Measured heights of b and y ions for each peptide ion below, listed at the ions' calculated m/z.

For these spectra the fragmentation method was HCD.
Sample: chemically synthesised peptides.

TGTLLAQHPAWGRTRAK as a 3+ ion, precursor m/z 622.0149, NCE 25
147.113: 4 "y1", 159.076: 4 "b2",
260.124: 14 "b3", 344.714: 1 "y6(2+)",
373.208: 11 "b4", 460.253: 2 "b9(2+)",
486.292: 8 "b5", 521.799: 18 "y9(2+)",
557.329: 6 "b6", 590.328: 25 "y10(2+)",
654.358: 33 "y11(2+)", 685.388: 2 "b7",
689.876: 100 "y12(2+)", 746.418: 78 "y13(2+)",
802.960: 24 "y14(2+)", 822.447: 3 "b8",
853.484: 8 "y15(2+)", 859.466: 1 "b16(2+)",
881.995: 2 "y16(2+)"

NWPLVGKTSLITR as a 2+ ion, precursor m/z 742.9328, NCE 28
175.119: 5 "y1", 301.130: 13 "b2",
398.182: 4 "b3", 487.803: 3 "y9(2+)",
511.266: 2 "b4", 544.345: 2 "y10(2+)",
589.367: 2 "y5", 592.872: 100 "y11(2+)",
610.335: 3 "b5", 685.911: 5 "y12(2+)",
690.414: 6 "y6", 818.509: 3 "y7",
875.531: 23 "y8", 974.599: 10 "y9",
1087.683: 3 "y10", 1096.615: 1 "b10",
1184.736: 34 "y11"

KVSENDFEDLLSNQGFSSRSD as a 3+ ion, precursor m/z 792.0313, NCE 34
134.045: 2 "y1", 221.077: 6 "y2",
228.171: 6 "b2", 315.203: 4 "b3",
337.161: 1 "b6(2+)", 377.178: 8 "y3",
410.695: 2 "b7(2+)", 442.199: 1 "y8(2+)",
444.245: 5 "b4", 464.210: 21 "y4",
475.217: 3 "b8(2+)", 499.220: 1 "y9(2+)",
532.730: 10 "b9(2+)", 551.242: 56 "y5",
558.288: 4 "b5", 589.272: 3 "b10(2+)",
673.315: 19 "b6", 689.330: 4 "b12(2+)",
698.310: 30 "y6", 755.332: 100 "y7",
810.381: 3 "b14(2+)", 820.384: 11 "b7",
838.892: 2 "b15(2+)", 883.390: 22 "y8",
949.426: 7 "b8", 997.433: 23 "y9",
999.458: 3 "b18(2+)", 1064.453: 59 "b9",
1084.465: 44 "y10", 1177.537: 25 "b10",
1197.549: 7 "y11", 1290.621: 5 "b11"

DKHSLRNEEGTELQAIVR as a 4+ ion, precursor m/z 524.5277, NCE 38
175.119: 43 "y1", 194.139: 3 "y3(2+)",
244.129: 7 "b2", 274.187: 31 "y2",
381.188: 4 "b3", 387.271: 35 "y3",
426.228: 1 "b7(2+)", 458.309: 100 "y4",
468.220: 2 "b4", 490.749: 6 "b8(2+)",
543.297: 10 "y14(3+)", 555.270: 11 "b9(2+)",
583.781: 14 "b10(2+)", 586.367: 51 "y5",
634.305: 26 "b11(2+)", 698.826: 39 "b12(2+)",
755.368: 6 "b13(2+)", 819.398: 2 "b14(2+)",
980.491: 2 "b8", 1109.533: 1 "b9"

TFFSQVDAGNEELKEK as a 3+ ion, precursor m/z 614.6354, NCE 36
147.113: 17 "y1", 249.123: 97 "b2",
276.155: 27 "y2", 396.192: 11 "b3",
404.250: 45 "y3", 445.235: 6 "y7(2+)",
473.746: 7 "y8(2+)", 509.264: 15 "y9(2+)",
517.334: 39 "y4", 566.778: 11 "y10(2+)",
611.282: 3 "b5", 616.312: 12 "y11(2+)",
646.377: 29 "y5", 723.857: 12 "y13(2+)",
775.420: 19 "y6", 797.391: 6 "y14(2+)",
889.463: 18 "y7", 946.484: 66 "y8",
1017.521: 63 "y9", 1132.548: 100 "y10",
1231.616: 50 "y11"

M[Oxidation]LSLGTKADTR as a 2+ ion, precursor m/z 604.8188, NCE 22
175.119: 1 "y1", 261.127: 10 "b2",
276.167: 100 "y2", 348.159: 3 "b3",
391.194: 1 "y3", 431.243: 1 "y8(2+)",
461.243: 1 "b4", 462.231: 3 "y4",
474.759: 8 "y9(2+)", 518.264: 1 "b5",
531.301: 1 "y10(2+)", 590.326: 2 "y5",
619.312: 1 "b6", 691.373: 2 "y6",
747.407: 1 "b7", 748.395: 10 "y7",
818.444: 1 "b8", 861.479: 6 "y8",
933.471: 64 "b9", 948.511: 8 "y9"

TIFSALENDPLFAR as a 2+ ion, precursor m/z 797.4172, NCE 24
175.119: 11 "y1", 215.139: 66 "b2",
246.156: 27 "y2", 362.207: 23 "b3",
393.224: 17 "y3", 449.239: 11 "b4",
481.241: 1 "y8(2+)", 506.309: 2 "y4",
520.277: 20 "b5", 537.783: 4 "y9(2+)",
573.301: 6 "y10(2+)", 603.361: 73 "y5",
616.817: 5 "y11(2+)", 633.361: 12 "b6",
690.351: 61 "y12(2+)", 718.388: 25 "y6",
746.893: 2 "y13(2+)", 762.403: 7 "b7",
832.431: 63 "y7", 876.446: 3 "b8",
961.474: 100 "y8", 991.473: 8 "b9",
1074.558: 84 "y9", 1088.526: 1 "b10",
1145.595: 33 "y10", 1201.610: 2 "b11",
1232.627: 50 "y11", 1348.678: 2 "b12",
1379.695: 45 "y12", 1419.715: 1 "b13"

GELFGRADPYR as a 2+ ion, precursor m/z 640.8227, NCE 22
175.119: 5 "y1", 187.071: 1 "b2",
300.155: 1 "b3", 435.235: 100 "y3",
547.791: 10 "y9(2+)", 550.262: 1 "y4",
621.299: 1 "y5", 660.346: 1 "b6",
731.383: 1 "b7", 846.410: 62 "b8",
1106.526: 2 "b10"

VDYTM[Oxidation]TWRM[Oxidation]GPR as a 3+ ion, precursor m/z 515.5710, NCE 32
175.119: 10 "y1", 215.103: 37 "b2",
272.172: 2 "y2", 329.193: 6 "y3",
409.708: 4 "y6(2+)", 460.232: 10 "y7(2+)",
476.229: 2 "y4", 533.750: 12 "y8(2+)",
584.273: 35 "y9(2+)", 665.805: 85 "y10(2+)",
723.319: 100 "y11(2+)"

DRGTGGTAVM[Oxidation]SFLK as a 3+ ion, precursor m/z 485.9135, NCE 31
147.113: 40 "y1", 260.197: 26 "y2",
272.135: 3 "b2", 321.170: 5 "y5(2+)",
323.151: 5 "b7(2+)", 358.670: 6 "b8(2+)",
370.704: 16 "y6(2+)", 406.223: 5 "y7(2+)",
407.265: 10 "y3", 408.204: 2 "b9(2+)",
430.204: 5 "b4", 481.722: 1 "b10(2+)",
485.257: 20 "y9(2+)", 487.226: 12 "b5",
494.297: 42 "y4", 525.238: 2 "b11(2+)",
544.247: 44 "b6", 641.333: 100 "y5",
645.295: 53 "b7", 655.314: 3 "b13(2+)",
716.332: 62 "b8", 740.401: 58 "y6",
811.438: 20 "y7", 815.401: 11 "b9"

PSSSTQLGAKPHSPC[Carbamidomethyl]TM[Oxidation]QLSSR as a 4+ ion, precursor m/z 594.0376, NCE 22
185.092: 22 "b2", 349.183: 28 "y3",
419.708: 10 "y7(2+)", 462.267: 19 "y4",
512.581: 12 "b15(3+)", 546.263: 14 "b16(3+)",
548.250: 85 "y9(2+)", 558.268: 10 "y15(3+)",
588.262: 40 "b6", 591.766: 51 "y10(2+)",
595.275: 30 "b17(3+)", 595.963: 20 "y16(3+)",
596.309: 42 "b12(2+)", 637.961: 26 "b18(3+)",
638.649: 22 "y17(3+)", 639.826: 43 "b13(2+)",
675.656: 12 "b19(3+)", 701.342: 12 "y19(3+)",
701.346: 12 "b7", 708.822: 16 "y12(2+)",
730.353: 98 "y20(3+)", 759.363: 100 "y21(3+)",
768.367: 8 "b15(2+)", 818.891: 9 "b16(2+)",
836.898: 39 "y15(2+)", 838.409: 14 "y7",
892.409: 12 "b17(2+)", 893.440: 14 "y16(2+)"

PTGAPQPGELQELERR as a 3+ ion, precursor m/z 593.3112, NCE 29
166.114: 3 "y2(2+)", 175.119: 2 "y1",
199.108: 10 "b2", 256.129: 9 "b3",
287.177: 1 "y4(2+)", 327.166: 15 "b4",
331.220: 3 "y2", 424.219: 1 "b5",
472.270: 1 "y7(2+)", 536.791: 1 "y8(2+)",
552.278: 1 "b6", 565.302: 1 "y9(2+)",
573.347: 1 "y4", 613.828: 17 "y10(2+)",
677.857: 2 "y11(2+)", 702.389: 1 "y5",
726.384: 100 "y12(2+)", 761.902: 7 "y13(2+)",
790.413: 83 "y14(2+)", 802.407: 1 "b15(2+)",
830.448: 1 "y6", 835.394: 1 "b9",
840.937: 67 "y15(2+)", 943.532: 1 "y7",
1129.596: 1 "y9", 1205.580: 1 "b12",
1226.649: 1 "y10", 1447.706: 1 "b14"

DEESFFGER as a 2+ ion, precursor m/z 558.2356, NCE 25
175.119: 9 "y1", 245.077: 98 "b2",
254.629: 1 "y4(2+)", 304.162: 4 "y2",
328.164: 2 "y5(2+)", 361.183: 45 "y3",
371.680: 1 "y6(2+)", 374.119: 29 "b3",
436.201: 4 "y7(2+)", 461.151: 10 "b4",
500.722: 1 "y8(2+)", 508.251: 63 "y4",
608.220: 3 "b5", 655.320: 48 "y5",
742.352: 100 "y6", 755.288: 2 "b6",
812.310: 1 "b7", 871.394: 92 "y7"